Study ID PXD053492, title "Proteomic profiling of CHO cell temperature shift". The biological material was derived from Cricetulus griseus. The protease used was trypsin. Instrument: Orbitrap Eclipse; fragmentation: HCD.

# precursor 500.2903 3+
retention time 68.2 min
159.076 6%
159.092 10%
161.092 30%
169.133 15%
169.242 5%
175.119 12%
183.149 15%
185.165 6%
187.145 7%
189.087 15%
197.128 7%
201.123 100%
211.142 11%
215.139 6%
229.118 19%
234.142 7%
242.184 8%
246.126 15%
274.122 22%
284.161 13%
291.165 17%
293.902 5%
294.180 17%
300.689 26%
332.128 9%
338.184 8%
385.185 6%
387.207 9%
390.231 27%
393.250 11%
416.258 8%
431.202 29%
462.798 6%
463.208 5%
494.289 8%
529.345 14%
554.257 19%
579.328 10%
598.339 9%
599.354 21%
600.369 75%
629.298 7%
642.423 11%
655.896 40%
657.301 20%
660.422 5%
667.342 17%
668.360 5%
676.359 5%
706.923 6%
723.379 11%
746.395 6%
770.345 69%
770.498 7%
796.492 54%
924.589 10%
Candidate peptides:
1) STLC[Carbamidomethyl]LKPVPIVGSK: firm, 99%
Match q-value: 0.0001 | Precursor neutral mass: 1497.849 Da | Order not fixed by the main ion series: S1-T2, C4-L5, P7-V8, P9-I10, S13-K14
Identified fragments: {"y6": 600.369, "y8": 796.492, "y12^2": 655.896, "a2": 161.092, "y4": 390.231, "y6^2": 300.689, "y11^2": 599.354, "y3": 291.165, "PVP internal": 294.180, "b2": 189.087, "b3-H2O": 284.161, "y9": 924.589, "LC[Carbamidomethyl]L internal": 387.207, "p-H2O^3": 494.289, "y2": 234.142, "y9^2": 462.798}